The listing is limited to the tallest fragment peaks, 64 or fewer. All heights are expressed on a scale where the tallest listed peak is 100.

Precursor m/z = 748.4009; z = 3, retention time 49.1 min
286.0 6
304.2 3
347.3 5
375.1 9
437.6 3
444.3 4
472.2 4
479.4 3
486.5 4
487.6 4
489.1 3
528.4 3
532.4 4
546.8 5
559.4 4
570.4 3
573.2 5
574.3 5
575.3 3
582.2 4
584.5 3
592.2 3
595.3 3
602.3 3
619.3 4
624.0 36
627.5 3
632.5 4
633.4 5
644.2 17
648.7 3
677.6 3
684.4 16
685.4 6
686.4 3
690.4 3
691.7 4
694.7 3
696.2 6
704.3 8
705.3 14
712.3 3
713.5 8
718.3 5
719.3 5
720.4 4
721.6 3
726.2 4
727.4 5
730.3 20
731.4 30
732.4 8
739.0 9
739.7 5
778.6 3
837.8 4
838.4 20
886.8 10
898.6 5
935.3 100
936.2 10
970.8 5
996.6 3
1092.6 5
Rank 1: ATMAPPPPPPPPPPPPASSSKPK (confidence 99%)
Calculated monoisotopic mass: 2242.1820 Da
Cleavages seen: 10 of 22
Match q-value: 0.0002
Precursor neutral mass: 2242.181 Da
Fragment matches:
286.0 6 unknown
304.2 3 b3+
347.3 5 unknown
375.1 9 b4+
437.6 3 unknown
444.3 4 unknown
472.2 4 b5+
479.4 3 unknown
486.5 4 unknown
487.6 4 unknown
489.1 3 unknown
528.4 3 unknown
532.4 4 unknown
546.8 5 y11++
559.4 4 unknown
570.4 3 unknown
573.2 5 unknown
574.3 5 unknown
575.3 3 unknown
582.2 4 unknown
584.5 3 unknown
592.2 3 unknown
595.3 3 y12++
602.3 3 unknown
619.3 4 unknown
624.0 36 y19+++
627.5 3 unknown
632.5 4 unknown
633.4 5 y6+
644.2 17 y13++
648.7 3 unknown
677.6 3 unknown
684.4 16 unknown
685.4 6 unknown
686.4 3 unknown
690.4 3 unknown
691.7 4 unknown
694.7 3 unknown
696.2 6 unknown
704.3 8 y7+
705.3 14 unknown
712.3 3 unknown
713.5 8 unknown
718.3 5 unknown
719.3 5 unknown
720.4 4 unknown
721.6 3 unknown
726.2 4 unknown
727.4 5 unknown
730.3 20 unknown
731.4 30 unknown
732.4 8 unknown
739.0 9 unknown
739.7 5 unknown
778.6 3 unknown
837.8 4 unknown
838.4 20 y17++
886.8 10 y18++
898.6 5 y9+
935.3 100 y19++
936.2 10 unknown
970.8 5 unknown
996.6 3 unknown
1092.6 5 y11+

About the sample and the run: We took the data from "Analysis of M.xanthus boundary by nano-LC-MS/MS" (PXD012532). Taxonomy: Myxococcus xanthus DK 1622. Recorded for this sample: strain: DK1622; material: colony cells from interaction zone; medium: CTT agar (1.5%); pairing: wild type with wild type (non-boundary); genotype: wild type. Cleavage enzyme: trypsin. MS instrument: LTQ Orbitrap Velos | fragmentation: CID. Low-resolution MS/MS; allow 0.5 m/z on fragment masses.